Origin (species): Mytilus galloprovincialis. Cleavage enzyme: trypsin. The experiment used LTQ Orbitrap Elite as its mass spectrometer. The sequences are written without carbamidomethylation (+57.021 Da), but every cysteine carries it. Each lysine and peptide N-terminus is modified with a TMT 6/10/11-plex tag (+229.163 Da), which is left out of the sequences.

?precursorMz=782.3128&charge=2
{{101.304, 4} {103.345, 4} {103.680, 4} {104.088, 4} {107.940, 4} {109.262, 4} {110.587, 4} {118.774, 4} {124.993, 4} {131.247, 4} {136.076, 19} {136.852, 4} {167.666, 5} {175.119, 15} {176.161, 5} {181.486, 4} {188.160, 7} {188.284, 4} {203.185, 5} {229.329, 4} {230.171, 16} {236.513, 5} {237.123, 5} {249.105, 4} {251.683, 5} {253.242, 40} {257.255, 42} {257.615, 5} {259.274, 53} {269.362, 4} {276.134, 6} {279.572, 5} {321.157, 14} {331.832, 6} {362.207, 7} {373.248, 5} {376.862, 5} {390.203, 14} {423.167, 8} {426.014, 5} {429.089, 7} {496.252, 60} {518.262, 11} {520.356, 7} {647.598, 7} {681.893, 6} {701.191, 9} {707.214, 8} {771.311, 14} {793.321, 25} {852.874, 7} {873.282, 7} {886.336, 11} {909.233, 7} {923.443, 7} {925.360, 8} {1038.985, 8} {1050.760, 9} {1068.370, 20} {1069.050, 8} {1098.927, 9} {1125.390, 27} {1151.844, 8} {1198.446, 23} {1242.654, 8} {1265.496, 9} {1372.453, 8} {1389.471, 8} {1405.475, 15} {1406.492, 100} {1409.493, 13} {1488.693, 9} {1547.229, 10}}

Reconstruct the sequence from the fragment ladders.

The precursor's neutral mass is 1562.611 Da, given m/z 782.3128 and charge 2+.

y ladder from the C-terminus, baseline water + proton = 19.018:
y1 175.119: +156.101 = R
y(n) 496.252: +321.133 = a stretch that the mass alone does not identify
y(n) 771.311: +275.059 = possibly C(+57.02) + D (order not shown)
y(n) 886.336: +115.025 = D
How far from the last y ion to MH+? 677.28 = a stretch that the mass alone does not identify

For the b series, read from the N-terminus and start from a proton (1.007):
b1 390.203: +389.196 = C(+57.02) with the terminal +229.16
b2 518.262: +128.059 = Q
b4 793.321: +275.059 = possibly C(+57.02) + D (order not shown)
b6 1068.370: +275.049 = possibly C(+57.02) + D (order not shown)
b7 1125.390: +57.020 = G
End of the b ladder to MH+ - H2O: 420.22 = a stretch that the mass alone does not identify

Given the precursor mass, the b ion at 518.262 and the y ion at 886.336 break bonds that are 160.03 apart: C(+57.02)
Given the precursor mass, the b ion at 1125.390 and the y ion at 175.119 break bonds that are 264.12 apart: possibly T + Y (order not shown)

Partial sequence: CQCD[gap 275.049]G[gap 264.12]R.

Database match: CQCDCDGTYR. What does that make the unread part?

Gap 275.049 -> C(+57.02)D (275.058)
Gap 264.12 -> TY (264.111)
The peptide's calculated mass is 1562.611 Da.

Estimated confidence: 0.99
Matched peaks: 175.12 y1, 496.25 y4, 771.31 y6, 886.34 y7, 390.20 b1, 518.26 b2, 793.32 b4, 1068.37 b6, 1125.39 b7, 321.16 y2-NH3, 362.21 a1, 136.08 Y immonium, 230.17 cleaved tag